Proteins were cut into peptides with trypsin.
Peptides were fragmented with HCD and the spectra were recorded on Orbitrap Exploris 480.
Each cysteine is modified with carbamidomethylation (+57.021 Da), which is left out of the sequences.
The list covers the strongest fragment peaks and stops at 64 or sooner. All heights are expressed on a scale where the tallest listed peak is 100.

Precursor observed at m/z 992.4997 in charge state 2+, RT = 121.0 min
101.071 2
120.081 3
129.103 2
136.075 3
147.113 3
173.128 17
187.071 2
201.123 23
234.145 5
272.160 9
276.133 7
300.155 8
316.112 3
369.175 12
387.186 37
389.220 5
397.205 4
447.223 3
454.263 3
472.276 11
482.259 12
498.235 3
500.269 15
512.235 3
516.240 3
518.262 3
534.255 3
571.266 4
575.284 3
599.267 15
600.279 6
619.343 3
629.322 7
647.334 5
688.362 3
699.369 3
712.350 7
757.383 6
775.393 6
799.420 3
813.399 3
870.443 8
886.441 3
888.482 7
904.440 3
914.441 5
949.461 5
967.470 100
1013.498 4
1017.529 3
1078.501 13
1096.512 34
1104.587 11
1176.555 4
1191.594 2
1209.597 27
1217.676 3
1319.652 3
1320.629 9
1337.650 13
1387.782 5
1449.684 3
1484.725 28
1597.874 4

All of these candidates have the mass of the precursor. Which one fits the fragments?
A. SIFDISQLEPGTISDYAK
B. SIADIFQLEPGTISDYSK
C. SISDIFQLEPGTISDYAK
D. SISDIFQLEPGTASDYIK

B
Match counts for b and y ions: 2 for A, 21 for B, 2 for C and 2 for D.

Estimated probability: 99%
Assigned peaks:
y9	967.470
b4	387.186
y10	1096.512
y13	1484.725
y11	1209.597
b2	201.123
a2	173.128
b5	500.269
y5	599.267
y12	1337.650
y10-H2O	1078.501
b4-H2O	369.175
b5-H2O	482.259
a5	472.276
y12-NH3	1320.629
b3	272.160
internal IAD	300.155
internal FQ	276.133
y6	712.350
b6-H2O	629.322
b8	888.482
b7	775.393
b7-H2O	757.383
b6	647.334
y2	234.145
y9-H2O	949.461
internal IFQ	389.220
y3	397.205
y1	147.113
y14^2+	799.420
y7	813.399
internal FQLE	518.262
y12-H2O	1319.652
F immonium	120.081
y4	512.235
a6	619.343
Y immonium	136.075
internal ADIF	447.223
b9	1017.529
y11-H2O	1191.594
Q immonium	101.071
y1-H2O	129.103
Probably mixed in: GETQAIVVATLGTGEDEQYVDSLTGMYK/3 at m/z 992.48, with b2 187.071, y4 498.235, b7 699.369, y9 1013.498, y10 1176.555